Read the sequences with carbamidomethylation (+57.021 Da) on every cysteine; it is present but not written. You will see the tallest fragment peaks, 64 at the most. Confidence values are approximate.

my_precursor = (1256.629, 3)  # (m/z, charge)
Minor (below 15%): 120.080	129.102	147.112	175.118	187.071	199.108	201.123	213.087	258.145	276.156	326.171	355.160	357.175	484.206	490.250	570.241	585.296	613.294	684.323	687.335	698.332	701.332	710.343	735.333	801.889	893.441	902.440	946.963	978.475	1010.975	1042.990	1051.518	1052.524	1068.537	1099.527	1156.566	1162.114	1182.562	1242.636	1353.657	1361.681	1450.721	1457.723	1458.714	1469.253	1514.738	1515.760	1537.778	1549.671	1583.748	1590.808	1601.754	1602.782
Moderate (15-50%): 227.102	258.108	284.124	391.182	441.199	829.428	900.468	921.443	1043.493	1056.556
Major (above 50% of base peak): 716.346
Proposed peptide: GEAVLEQGHPHM(+15.99)VLSPDAAELLSQWGVALPEVDEK (confidence 99%)
Elemental formula: C166H259N43O55S | Matched intensity: 74% | Cleavages seen: 20 of 34 | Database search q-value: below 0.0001 | Protein match: Formin FRM1 (FRM1, S8F5G6) | Protein positions: 1140-1174
Ions assigned: y6 = 716.346, y8 = 900.468, int. PE = 227.102, y10 = 1056.556, int. PEVD = 441.199, y7 = 829.428, b3 = 258.108, int. PDA = 284.124, b9 = 921.443, y3 = 391.182, int. PEV = 326.171, y11 = 1242.636, y4 = 490.250, y2 = 276.156, y2-18 = 258.145, int. PEVDE = 570.241, b20^2 = 1042.990, a9 = 893.441, b2 = 187.071, y13+i = 1458.714, b19^2 = 978.475, int. PDAAE = 484.206, b15 = 1601.754, int. PD = 213.087, b14 = 1514.738, y13 = 1457.723, y12-17 = 1353.657, b7-17 = 710.343, b21^2 = 1099.527, b15-18 = 1583.748, y1 = 147.112, y1-18 = 129.102, int. PE-28 = 199.108, y6-18 = 698.332, int. PDAA = 355.160, b15-64 = 1537.778, int. LS = 201.123, b4 = 357.175, b13^2 = 701.332

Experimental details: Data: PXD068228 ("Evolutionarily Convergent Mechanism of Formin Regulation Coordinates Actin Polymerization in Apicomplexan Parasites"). The origin of the sample is Toxoplasma gondii ME49. Sample details: strain: ME49; extract: in-gel tryptic digest. Digestion protease: trypsin. MS/MS acquired on Orbitrap Eclipse.